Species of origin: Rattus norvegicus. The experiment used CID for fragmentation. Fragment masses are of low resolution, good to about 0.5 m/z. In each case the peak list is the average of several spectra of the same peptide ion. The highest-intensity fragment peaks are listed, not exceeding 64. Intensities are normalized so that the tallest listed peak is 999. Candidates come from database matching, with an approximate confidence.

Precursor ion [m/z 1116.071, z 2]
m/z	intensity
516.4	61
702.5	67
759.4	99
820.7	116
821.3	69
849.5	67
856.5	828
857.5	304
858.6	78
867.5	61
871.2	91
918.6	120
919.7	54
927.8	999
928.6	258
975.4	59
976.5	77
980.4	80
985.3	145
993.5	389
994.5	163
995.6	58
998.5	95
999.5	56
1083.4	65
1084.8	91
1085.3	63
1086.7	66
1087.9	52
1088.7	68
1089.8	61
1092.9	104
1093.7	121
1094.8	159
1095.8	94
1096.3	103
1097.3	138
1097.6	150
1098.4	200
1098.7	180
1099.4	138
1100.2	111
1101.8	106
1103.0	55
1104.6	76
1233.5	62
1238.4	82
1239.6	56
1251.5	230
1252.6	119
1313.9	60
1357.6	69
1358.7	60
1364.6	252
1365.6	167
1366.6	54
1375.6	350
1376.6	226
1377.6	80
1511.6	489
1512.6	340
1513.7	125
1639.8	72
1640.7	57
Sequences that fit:
1. VYDLTKFLEEHPGGEEVLR (near certain)
Mods: none
Chemical formula: C101H155N25O32
Matched intensity: 62%
Backbone bonds with an ion: 10 of 18
What each peak is: 927.8 is y16(2+); 856.5 is y8; 1511.6 is y13; 993.5 is y9; 1375.6 is b11; 1512.6 is y13+i; 857.5 is y8+i; 1364.6 is y12; 1251.5 is y11; 1376.6 is b11+i; 1365.6 is y12+i; 994.5 is y9+i; 918.6 is y16-H2O(2+); 1252.6 is y11+i; 820.7 is y14(2+); 759.4 is y7; 871.2 is y15(2+); 980.4 is b8; 1104.6 is y10-H2O; 1639.8 is y14; 1357.6 is b11-H2O; 1233.5 is y11-H2O; 867.5 is b7; 516.4 is y4; 975.4 is y9-H2O; 1640.7 is y14+i